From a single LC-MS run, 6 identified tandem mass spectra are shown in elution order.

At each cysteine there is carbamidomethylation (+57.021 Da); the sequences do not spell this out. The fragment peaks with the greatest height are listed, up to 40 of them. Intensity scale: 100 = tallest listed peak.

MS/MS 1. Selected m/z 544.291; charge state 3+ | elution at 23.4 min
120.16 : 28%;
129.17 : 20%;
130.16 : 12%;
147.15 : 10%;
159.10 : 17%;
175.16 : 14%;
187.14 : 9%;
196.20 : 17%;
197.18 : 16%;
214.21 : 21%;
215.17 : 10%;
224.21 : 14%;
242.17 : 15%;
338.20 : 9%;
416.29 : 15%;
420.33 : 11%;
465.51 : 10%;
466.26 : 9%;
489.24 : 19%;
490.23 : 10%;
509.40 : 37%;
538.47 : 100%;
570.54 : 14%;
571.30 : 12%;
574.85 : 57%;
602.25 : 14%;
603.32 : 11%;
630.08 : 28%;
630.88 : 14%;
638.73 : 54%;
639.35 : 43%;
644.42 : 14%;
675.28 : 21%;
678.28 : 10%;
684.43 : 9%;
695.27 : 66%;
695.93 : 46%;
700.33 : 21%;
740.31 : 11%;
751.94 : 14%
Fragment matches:
| m/z | ion |
|---|---|
| 175.16 | y1 |
| 675.28 | y6 |
| 416.29 | y7²⁺ |
| 509.40 | y8²⁺ |
| 574.85 | y9²⁺ |
| 638.73 | y10²⁺ |
| 695.27 | y11²⁺ |
| 751.94 | y12²⁺ |
| 242.17 | b2 |
| 224.21 | b2-H2O |
| 214.21 | a2 |
| 338.20 | y6²⁺ or b3-NH3 |
| 538.47 | p-H2O³⁺ |
| 120.16 | immonium F |
| 159.10 | immonium W |
Assignment: QLIQMWRPQGAFR
Conf.: 0.99
Modifications: none
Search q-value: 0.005
Protein match: E3 SUMO-protein ligase RanBP2 (Nup358, A0A0B4K7J2)
Organism: Drosophila melanogaster
Residues whose order the peaks leave open: P8-F12

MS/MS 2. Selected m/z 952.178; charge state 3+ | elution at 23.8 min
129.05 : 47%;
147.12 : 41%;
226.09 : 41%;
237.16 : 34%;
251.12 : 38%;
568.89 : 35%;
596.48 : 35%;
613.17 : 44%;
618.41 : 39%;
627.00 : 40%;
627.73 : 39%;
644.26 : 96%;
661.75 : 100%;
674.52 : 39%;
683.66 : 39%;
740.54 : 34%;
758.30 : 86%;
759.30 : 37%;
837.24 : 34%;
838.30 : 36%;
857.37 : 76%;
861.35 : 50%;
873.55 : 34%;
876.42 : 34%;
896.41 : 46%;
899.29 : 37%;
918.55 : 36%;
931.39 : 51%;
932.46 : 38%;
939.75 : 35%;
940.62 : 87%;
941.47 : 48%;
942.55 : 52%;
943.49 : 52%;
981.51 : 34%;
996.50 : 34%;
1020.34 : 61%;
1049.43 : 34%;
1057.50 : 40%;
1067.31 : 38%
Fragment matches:
| m/z | ion |
|---|---|
| 147.12 | y1 |
| 644.26 | y6 |
| 758.30 | y7 |
| 857.37 | y8 |
| 1020.34 | y9 |
| 251.12 | b2 |
| 838.30 | b7 |
| 740.54 | b13²⁺ |
| 861.35 | b15²⁺ |
| 1049.43 | b18²⁺ |
| 129.05 | y1-H2O |
| 759.30 | y7 iso1 |
Assignment: IHNKPTFSQTVLLQNLYVNPQNSAK
Conf.: 0.90
Modifications: none
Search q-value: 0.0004
Protein match: Splicing factor U2af 38 kDa subunit (U2af38, Q94535)
Organism: Drosophila melanogaster
Residues whose order the peaks leave open: I1-H2, N3-F7, S8-L13, Q14-N15, P20-A24

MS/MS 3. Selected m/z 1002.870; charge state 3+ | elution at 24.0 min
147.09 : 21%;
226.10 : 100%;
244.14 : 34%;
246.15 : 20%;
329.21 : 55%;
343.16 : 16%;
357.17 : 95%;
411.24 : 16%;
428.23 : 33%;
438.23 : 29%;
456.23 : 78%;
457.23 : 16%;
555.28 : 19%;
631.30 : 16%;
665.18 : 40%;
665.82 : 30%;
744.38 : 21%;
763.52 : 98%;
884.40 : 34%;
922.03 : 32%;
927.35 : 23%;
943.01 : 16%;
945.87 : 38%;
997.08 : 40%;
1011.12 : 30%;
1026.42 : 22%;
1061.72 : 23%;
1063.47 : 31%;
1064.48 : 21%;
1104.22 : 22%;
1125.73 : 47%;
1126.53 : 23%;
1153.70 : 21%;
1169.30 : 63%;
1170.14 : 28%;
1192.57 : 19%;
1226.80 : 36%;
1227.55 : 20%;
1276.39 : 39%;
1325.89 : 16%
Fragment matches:
| m/z | ion |
|---|---|
| 147.09 | y1 |
| 246.15 | y2 |
| 631.30 | y6 |
| 744.38 | y7 |
| 1063.47 | y10 |
| 1192.57 | y11 |
| 763.52 | y14²⁺ |
| 943.01 | y18²⁺ |
| 1011.12 | y19²⁺ |
| 1061.72 | y20²⁺ |
| 1125.73 | y22²⁺ |
| 1169.30 | y23²⁺ |
| 1226.80 | y24²⁺ |
| 1276.39 | y25²⁺ |
| 1325.89 | y26²⁺ |
| 884.40 | y26³⁺ |
| 922.03 | y27³⁺ |
| 945.87 | y28³⁺ |
| 244.14 | b3 |
| 357.17 | b4 |
| 456.23 | b5 |
| 555.28 | b6 |
| 226.10 | b3-H2O |
| 438.23 | b5-H2O |
| 997.08 | p-H2O³⁺ |
| 457.23 | b5 iso1 |
| 1064.48 | y10 iso1 |
Assignment: ATALVVDSGATHTSAVPVHEGYVLSQAVVK
Conf.: 0.99
Modifications: none
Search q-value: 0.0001
Protein match: Brahma associated protein 55kD (Bap55, Q7K012)
Organism: Drosophila melanogaster
Residues whose order the peaks leave open: A1-T2, G9-A10, T13-V16, P17-H19, G21-V23, S25-V28

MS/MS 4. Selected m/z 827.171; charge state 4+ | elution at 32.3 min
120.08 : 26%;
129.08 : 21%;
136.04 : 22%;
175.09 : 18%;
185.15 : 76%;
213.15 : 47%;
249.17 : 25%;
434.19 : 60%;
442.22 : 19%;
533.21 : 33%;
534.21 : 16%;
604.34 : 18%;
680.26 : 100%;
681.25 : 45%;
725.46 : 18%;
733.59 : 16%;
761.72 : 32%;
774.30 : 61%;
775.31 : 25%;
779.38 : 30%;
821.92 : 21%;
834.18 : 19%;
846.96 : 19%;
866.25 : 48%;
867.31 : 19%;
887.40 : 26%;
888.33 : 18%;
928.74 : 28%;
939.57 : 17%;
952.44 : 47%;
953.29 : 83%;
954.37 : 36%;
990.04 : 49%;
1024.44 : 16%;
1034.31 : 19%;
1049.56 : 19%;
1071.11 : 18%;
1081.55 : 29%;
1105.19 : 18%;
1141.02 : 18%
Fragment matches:
| m/z | ion |
|---|---|
| 175.09 | y1 |
| 434.19 | y4 |
| 533.21 | y5 |
| 680.26 | y6 |
| 779.38 | y7 |
| 866.25 | y8 |
| 953.29 | y9 |
| 1024.44 | y10 |
| 1081.55 | y11 |
| 213.15 | b2 |
| 442.22 | b4 |
| 846.96 | b15²⁺ |
| 761.72 | b21³⁺ |
| 185.15 | a2 |
| 120.08 | immonium F |
| 681.25 | y6 iso1 |
| 867.31 | y8 iso1 |
| 954.37 | y9 iso1 |
Assignment: LVNDPIDIAHIHQLLADEGCGASSVFVGTTR
Conf.: 0.90
Modifications: only the fixed ones
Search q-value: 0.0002
Protein match: Molybdopterin synthase catalytic subunit (Mocs2B, Q9VBX2)
Organism: Drosophila melanogaster
Residues whose order the peaks leave open: L1-V2, N3-D4, P5-L15, A16-C20, G28-T30

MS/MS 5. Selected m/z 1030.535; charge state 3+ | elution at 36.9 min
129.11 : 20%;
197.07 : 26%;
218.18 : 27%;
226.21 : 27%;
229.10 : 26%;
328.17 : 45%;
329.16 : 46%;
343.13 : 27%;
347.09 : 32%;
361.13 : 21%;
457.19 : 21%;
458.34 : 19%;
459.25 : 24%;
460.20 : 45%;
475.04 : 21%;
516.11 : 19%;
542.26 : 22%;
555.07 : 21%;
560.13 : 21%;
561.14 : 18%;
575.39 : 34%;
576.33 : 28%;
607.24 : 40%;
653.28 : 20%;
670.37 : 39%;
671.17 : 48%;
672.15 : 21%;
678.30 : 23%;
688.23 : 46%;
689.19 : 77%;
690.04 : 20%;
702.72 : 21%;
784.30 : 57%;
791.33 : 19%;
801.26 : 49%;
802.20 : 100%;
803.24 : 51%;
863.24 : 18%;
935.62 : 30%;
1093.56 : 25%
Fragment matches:
| m/z | ion |
|---|---|
| 218.18 | y2 |
| 347.09 | y3 |
| 460.20 | y4 |
| 607.24 | y5 |
| 678.30 | y6 |
| 791.33 | y7 |
| 935.62 | y16²⁺ |
| 560.13 | b6 |
| 575.39 | b11²⁺ |
| 129.11 | y1-H2O |
| 329.16 | y3-H2O |
| 542.26 | b6-H2O |
Assignment: GSLTNSNFTLNAPQVEQQLQQLAFIEAK
Conf.: 0.90
Modifications: none
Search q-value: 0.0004
Protein match: Mediator of RNA polymerase II transcription subunit 24 (MED24, Q9VSF2)
Organism: Drosophila melanogaster
Residues whose order the peaks leave open: G1-S6, N7-N11, P13-Q21, A27-K28

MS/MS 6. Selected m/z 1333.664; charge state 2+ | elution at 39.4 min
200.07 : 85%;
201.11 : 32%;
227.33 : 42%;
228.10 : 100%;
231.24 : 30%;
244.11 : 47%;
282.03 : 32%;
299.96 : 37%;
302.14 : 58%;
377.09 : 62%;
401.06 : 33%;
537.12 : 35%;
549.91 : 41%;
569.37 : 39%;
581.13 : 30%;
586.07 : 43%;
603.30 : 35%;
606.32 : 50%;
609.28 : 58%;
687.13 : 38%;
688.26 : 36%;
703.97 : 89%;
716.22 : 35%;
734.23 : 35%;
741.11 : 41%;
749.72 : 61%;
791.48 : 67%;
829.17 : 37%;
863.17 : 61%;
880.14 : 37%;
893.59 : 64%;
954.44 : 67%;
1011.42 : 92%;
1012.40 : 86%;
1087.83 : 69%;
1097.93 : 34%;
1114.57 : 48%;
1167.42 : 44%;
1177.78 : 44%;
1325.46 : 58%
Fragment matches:
| m/z | ion |
|---|---|
| 377.09 | y3 |
| 791.48 | y7 |
| 954.44 | y8 |
| 1011.42 | y9 |
| 1167.42 | y11 |
| 1325.46 | y13 |
| 228.10 | b2 |
| 586.07 | b6 |
| 880.14 | b8 |
| 1114.57 | b10 |
| 282.03 | b3-NH3 |
| 716.22 | b7-NH3 |
| 200.07 | a2 |
Assignment: NIAETGFFAYNLGTGVGYSVLDMVK
Conf.: 0.90
Modifications: none
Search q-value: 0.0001
Protein match: UDP-glucose 4-epimerase (Gale, Q9W0P5)
Organism: Drosophila melanogaster
Residues whose order the peaks leave open: N1-I2, A3-G6, A9-Y10, N11-L12, G13-T14, G15-V16, S19-D22, M23-K25

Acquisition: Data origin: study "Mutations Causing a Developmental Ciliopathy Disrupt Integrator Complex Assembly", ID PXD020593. The study covers Drosophila melanogaster and Homo sapiens. Recorded for this sample: strain: S2. Peptides were generated by digestion with trypsin. Measurements were performed with Orbitrap Fusion as the instrument. Fragment tolerance: 0.5 m/z.